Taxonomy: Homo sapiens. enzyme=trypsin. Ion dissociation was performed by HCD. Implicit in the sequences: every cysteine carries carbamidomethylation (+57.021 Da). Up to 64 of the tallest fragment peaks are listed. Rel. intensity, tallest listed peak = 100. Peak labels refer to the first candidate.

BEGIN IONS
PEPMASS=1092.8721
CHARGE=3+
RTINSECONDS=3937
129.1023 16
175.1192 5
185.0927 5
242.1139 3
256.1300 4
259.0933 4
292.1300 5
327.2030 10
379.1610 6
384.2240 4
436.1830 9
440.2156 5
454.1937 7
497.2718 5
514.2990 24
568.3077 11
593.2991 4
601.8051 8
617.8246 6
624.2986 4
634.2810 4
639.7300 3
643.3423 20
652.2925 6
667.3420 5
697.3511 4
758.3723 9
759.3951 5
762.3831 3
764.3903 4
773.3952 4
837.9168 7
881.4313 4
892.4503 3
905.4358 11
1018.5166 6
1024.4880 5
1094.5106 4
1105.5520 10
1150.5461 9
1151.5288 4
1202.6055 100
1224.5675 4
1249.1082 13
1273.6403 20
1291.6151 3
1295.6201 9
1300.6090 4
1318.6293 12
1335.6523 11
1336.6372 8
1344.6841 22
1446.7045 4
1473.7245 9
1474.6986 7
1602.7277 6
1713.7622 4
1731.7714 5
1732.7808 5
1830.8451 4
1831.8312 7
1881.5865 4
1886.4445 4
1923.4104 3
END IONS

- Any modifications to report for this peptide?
  Yes. Reportable: cyclisation to pyroglutamate on the N-terminus.

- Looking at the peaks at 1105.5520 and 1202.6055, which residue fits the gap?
  The gap amounts to 97.0535; the matching residue is proline (P) at residue mass 97.0528.

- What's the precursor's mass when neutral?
  3275.594 Da; that is (m/z − 1.00728) times 3.

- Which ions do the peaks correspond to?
  175.1192 (y1 +R), 514.2990 (y4 +PLE), 643.3423 (y5 +E), 758.3723 (y6 +D), 905.4358 (y7 +F), 1018.5166 (y8 +I), 1105.5520 (y9 +S), 1202.6055 (y10 +P), 601.8051 (y10^2+), 1273.6403 (y11 +A), 1344.6841 (y12 +A), 1473.7245 (y13 +E), 1249.1082 (y23^2+), 454.1937 (b5), 652.2925 (b7 +PT), 1150.5461 (b12), 624.2986 (b13^2+ +P), 1318.6293 (b14 +A), 773.3952 (b16^2+ +KV), 837.9168 (b17^2+ +E), 497.2718 (y4-17), 593.2991 (y10-17^2+), 292.1300 (b3-18), 379.1610 (b4-18), 436.1830 (b5-18), 634.2810 (b7-18), 762.3831 (b8-18), 1300.6090 (b14-18), 764.3903 (b16-18^2+), 185.0927 (a2), 242.1139 (internal PSG), 256.1300 (internal GPT), 259.0933 (internal EE), 327.2030 (internal PTK), 384.2240 (internal GPTK), 440.2156 (internal PSGPT), 568.3077 (internal PSGPTK)

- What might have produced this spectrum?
  [Gln->pyro-Glu]-QTPSGPTKPSEGPAKVEEEAAPSIFDEPLER
Confidence: almost certain, 99%

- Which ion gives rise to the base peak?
  m/z 1202.6055 is identified as y10, representing the last 10 residues (PSIFDEPLER), charge 1+.

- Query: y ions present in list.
  y1, y4, y5, y6, y7, y8, y9, y10, y11, y12, y13 and y23.

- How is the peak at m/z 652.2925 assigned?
  Ion: b7. m/z: 652.2925. Corresponds to the first 7 residues (QTPSGPT), charge 1+.